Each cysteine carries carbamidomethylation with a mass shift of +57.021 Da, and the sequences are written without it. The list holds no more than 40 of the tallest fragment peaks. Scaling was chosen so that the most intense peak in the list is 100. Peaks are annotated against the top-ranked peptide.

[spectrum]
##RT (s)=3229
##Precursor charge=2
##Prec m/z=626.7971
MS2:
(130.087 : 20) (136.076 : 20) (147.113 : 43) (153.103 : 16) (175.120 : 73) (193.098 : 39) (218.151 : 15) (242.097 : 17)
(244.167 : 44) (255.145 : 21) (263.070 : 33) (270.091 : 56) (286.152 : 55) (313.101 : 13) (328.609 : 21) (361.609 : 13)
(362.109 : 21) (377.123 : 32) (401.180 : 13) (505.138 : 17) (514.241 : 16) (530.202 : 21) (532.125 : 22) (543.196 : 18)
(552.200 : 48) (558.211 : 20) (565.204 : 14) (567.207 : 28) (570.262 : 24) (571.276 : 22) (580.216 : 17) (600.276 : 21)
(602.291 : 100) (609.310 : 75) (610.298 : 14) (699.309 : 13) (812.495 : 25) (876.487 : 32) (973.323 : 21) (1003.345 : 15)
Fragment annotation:
- y1, 147.113
- y2, 218.151
- y8, 876.487
- b2, 263.070
- y1-NH3, 130.087
Peptide candidates:
1. M(ox)DNPTM(ox)LSIAK (0.90)
Mods: oxidation on M1 and oxidation on M6; Precursor mass error: -3.4 ppm; Matched intensity: 12%; Backbone bonds with an ion: 4 of 10; Measured neutral mass: 1251.580 Da; Order not fixed by the main ion series: M1-D2, P4-I9

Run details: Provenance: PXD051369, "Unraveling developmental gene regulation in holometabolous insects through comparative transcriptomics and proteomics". The sample was obtained from Bombyx mori. Sample conditions: material: whole animal; time: pupa, day 3 post-pupation; stage: pupa. Enzymatic digestion was performed using trypsin. The spectra come from Orbitrap Exploris 480, and fragmentation was by HCD.